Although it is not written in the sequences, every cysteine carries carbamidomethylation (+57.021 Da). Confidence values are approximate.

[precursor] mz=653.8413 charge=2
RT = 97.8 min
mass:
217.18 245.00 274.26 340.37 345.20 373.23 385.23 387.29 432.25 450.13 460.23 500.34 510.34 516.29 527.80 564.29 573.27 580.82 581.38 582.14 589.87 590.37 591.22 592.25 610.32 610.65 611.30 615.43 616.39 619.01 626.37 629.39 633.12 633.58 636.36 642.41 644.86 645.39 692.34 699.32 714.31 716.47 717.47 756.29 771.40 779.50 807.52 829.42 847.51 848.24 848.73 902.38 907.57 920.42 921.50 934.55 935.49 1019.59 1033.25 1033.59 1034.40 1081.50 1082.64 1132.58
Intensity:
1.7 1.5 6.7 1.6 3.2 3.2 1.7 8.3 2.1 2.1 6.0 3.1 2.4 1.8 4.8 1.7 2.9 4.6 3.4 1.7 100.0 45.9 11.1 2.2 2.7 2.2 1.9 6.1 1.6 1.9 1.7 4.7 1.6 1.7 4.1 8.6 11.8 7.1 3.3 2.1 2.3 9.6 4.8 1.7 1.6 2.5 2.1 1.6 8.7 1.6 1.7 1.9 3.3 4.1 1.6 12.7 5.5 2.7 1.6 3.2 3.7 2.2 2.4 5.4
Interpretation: GAPFSMTDIIVR (prob. 0.99)
Monoisotopic mass: 1305.6751 Da
Precursor error: -5.4 ppm
Cleavages seen: 10 of 11
What each peak is: 274.26: y(2) | 387.29: y(3) | 500.34: y(4) | 615.43: y(5) | 716.47: y(6) | 847.51: y(7) | 934.55: y(8) | 1081.50: y(9) | 589.87: y(10)^2+ | 373.23: b(4) | 460.23: b(5) | 692.34: b(7) | 920.42: b(9) | 1033.59: b(10) | 1132.58: b(11) | 573.27: b(6)-18 | 345.20: a(4) | 432.25: a(5) | 644.86: precursor-18^2+ | 616.39: y(5) isotope | 717.47: y(6) isotope | 921.50: b(9) isotope | 935.49: y(8) isotope

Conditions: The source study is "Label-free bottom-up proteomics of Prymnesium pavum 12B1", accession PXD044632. Derived from Prymnesium parvum. Sample details: strain: 12B1; material: lyophilized cell pellet; extract: tryptic peptides (urea/SDS lysate). Proteins were cut into peptides with trypsin. The measurements used Orbitrap Fusion as the mass spectrometer and CID for fragmentation. Fragment masses are of low resolution, good to about 0.5 m/z.